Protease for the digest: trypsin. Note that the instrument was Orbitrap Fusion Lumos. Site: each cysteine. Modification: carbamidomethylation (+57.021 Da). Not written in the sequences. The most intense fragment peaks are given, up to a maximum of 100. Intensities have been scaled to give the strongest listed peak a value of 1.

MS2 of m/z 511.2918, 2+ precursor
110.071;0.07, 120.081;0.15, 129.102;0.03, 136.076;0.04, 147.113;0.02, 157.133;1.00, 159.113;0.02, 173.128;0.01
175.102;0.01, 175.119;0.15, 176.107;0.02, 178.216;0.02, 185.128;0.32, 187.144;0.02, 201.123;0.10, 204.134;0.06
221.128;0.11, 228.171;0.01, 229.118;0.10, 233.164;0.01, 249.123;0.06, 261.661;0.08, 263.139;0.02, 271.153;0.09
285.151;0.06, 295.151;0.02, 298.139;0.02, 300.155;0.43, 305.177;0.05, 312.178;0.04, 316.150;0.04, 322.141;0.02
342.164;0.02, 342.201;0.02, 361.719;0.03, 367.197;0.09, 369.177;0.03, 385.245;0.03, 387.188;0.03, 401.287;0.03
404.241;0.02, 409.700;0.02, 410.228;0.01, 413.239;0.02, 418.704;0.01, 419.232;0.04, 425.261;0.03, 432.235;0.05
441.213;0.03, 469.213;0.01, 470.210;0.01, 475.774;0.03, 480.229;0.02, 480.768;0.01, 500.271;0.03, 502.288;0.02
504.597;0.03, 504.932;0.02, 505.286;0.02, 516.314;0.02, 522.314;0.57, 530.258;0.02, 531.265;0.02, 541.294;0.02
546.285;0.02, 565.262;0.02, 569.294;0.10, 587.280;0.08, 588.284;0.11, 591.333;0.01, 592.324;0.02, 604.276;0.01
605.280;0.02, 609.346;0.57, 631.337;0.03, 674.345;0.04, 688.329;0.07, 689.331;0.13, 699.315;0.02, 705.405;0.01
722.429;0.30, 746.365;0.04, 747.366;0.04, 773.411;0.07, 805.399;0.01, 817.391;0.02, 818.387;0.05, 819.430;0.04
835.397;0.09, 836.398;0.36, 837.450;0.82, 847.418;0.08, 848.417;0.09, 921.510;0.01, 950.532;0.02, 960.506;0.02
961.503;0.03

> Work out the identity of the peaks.
175.119 = y1+ +R, 312.178 = y2+ +H, 425.261 = y3+ +L, 522.314 = y4+ +P, 261.661 = y4++, 609.346 = y5+ +S, 305.177 = y5++, 722.429 = y6+ +L, 361.719 = y6++, 837.450 = y7+ +D, 419.232 = y7++, 950.532 = y8+ +L, 475.774 = y8++, 185.128 = b2+ +AL, 300.155 = b3+ +D, 413.239 = b4+ +L, 500.271 = b5+ +S, 295.151 = y2-NH3+, 505.286 = y4-NH3+, 591.333 = y5-H2O+, 592.324 = y5-NH3+, 705.405 = y6-NH3+, 410.228 = y7-H2O++, 157.133 = a2+, 385.245 = a4+, 502.288 = parent-H2O++, 173.128 = internal LS-CO, 201.123 = internal LS, 229.118 = internal LD, 298.139 = internal DLS-H2O, 316.150 = internal DLS, 342.201 = internal LDL, 110.071 = H immonium

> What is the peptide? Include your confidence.
ALDLSPLHR
Est. probability: 99%

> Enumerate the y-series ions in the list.
y1, y2, y3, y4, y5, y6, y7 and y8.

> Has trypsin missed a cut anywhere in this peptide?
Missed sites: 0.

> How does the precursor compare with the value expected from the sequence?
m/z (calc) = 511.2931; error = -2.5 ppm.